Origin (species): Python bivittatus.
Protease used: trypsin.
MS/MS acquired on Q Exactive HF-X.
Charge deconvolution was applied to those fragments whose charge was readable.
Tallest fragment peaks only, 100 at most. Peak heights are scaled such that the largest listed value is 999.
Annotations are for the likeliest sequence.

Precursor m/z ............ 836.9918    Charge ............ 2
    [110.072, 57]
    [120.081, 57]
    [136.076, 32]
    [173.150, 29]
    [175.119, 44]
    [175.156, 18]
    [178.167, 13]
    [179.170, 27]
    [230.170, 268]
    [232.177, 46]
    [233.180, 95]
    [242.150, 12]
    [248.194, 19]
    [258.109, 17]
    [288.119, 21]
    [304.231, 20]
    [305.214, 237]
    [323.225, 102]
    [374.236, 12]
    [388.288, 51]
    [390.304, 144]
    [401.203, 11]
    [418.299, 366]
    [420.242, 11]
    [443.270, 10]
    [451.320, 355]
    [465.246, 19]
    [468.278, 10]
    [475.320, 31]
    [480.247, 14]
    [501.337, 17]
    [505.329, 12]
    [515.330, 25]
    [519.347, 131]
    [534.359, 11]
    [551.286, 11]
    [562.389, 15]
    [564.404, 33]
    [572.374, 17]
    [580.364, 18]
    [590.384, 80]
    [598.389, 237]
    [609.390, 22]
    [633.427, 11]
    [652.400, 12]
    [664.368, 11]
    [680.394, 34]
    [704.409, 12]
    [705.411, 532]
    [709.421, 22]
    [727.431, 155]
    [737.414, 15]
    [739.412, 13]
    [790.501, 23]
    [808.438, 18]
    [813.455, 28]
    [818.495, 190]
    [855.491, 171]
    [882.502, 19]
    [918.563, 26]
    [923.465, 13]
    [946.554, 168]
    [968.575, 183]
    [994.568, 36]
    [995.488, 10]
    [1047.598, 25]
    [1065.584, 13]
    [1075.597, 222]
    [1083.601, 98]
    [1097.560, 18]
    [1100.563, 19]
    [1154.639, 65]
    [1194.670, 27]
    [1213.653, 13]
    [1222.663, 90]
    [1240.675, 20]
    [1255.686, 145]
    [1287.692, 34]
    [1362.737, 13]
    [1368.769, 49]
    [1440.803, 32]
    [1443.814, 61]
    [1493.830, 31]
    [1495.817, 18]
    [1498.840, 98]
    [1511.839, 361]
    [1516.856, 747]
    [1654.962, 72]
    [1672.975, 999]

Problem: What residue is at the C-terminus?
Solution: K = lysine.

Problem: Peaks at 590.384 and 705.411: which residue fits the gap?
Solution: Gap: 115.027 | Match: aspartate (D) | Residue mass: 115.027

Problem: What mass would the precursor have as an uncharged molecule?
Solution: A neutral mass of 1671.969 Da follows from (m/z − 1.00728) × 2.

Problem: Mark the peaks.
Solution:
  120.081 F immonium
  242.150 int. IQ
  258.109 int. QE
  288.119 int. TAD
  305.214 tag ion
  390.304 a1+
  401.203 int. TADI
  418.299 b1+
  451.320 y1+
  501.337 b2-H2O+
  519.347 b2+
  562.389 a3+
  572.374 b3-H2O+
  590.384 b3+
  598.389 y2+
  705.411 b4+
  709.421 y3-H2O+
  727.431 y3+
  790.501 a5+
  818.495 b5+
  855.491 y4+
  918.563 a6+
  946.554 b6+
  968.575 y5+
  1047.598 a7+
  1065.584 y6-H2O+
  1075.597 b7+
  1083.601 y6+
  1154.639 y7+
  1194.670 a8+
  1222.663 b8+
  1255.686 y8+
  1672.975 p+

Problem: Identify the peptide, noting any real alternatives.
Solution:
  [+304.2071]-LTADIQEFK[+304.2071]	0.99

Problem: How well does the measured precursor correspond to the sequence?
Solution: Theoretical m/z = 836.9919, thus error = -0.1 ppm.